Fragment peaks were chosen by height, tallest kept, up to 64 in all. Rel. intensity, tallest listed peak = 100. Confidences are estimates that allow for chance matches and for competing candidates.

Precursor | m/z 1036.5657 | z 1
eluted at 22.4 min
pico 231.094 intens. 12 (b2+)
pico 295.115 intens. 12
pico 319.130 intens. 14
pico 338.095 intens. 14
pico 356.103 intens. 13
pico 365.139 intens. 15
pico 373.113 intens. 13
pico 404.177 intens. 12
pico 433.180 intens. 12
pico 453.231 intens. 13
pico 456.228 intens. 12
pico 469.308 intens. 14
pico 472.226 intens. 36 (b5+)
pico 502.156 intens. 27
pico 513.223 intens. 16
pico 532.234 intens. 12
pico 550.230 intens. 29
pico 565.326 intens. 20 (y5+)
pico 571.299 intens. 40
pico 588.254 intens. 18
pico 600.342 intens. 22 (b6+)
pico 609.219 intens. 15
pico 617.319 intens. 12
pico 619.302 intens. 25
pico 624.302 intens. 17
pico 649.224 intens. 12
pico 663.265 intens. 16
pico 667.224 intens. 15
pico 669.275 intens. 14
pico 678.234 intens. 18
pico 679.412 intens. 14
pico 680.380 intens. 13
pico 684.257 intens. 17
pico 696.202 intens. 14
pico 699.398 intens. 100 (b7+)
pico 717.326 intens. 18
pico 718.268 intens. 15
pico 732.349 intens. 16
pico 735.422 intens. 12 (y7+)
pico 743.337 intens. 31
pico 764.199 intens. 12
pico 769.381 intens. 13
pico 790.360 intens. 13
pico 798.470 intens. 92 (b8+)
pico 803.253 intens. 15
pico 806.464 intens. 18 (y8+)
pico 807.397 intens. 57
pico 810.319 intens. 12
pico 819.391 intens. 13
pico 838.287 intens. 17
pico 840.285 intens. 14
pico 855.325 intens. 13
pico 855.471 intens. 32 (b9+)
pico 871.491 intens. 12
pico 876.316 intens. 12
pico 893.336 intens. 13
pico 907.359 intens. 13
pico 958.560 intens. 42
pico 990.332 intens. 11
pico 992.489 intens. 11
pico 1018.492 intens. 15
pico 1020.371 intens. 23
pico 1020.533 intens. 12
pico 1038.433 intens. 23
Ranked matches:
* TEAGLKVVGY (very strong)
PTMs: none; Theoretical neutral mass: 1035.5601 Da; Precursor mass error: -1.6 ppm; Backbone bonds with an ion: 7 of 9; Neutral mass: 1035.558 Da

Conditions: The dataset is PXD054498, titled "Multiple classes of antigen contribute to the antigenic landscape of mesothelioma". The sample material stems from Homo sapiens. Sample details: material: pleural effusion cells; clinical group: epithelioid malignant pleural mesothelioma; extract: HLA class I peptides (W6/32 immunoprecipitation). The workflow contained no protease digestion step. Run on Bruker Daltonics timsTOF series.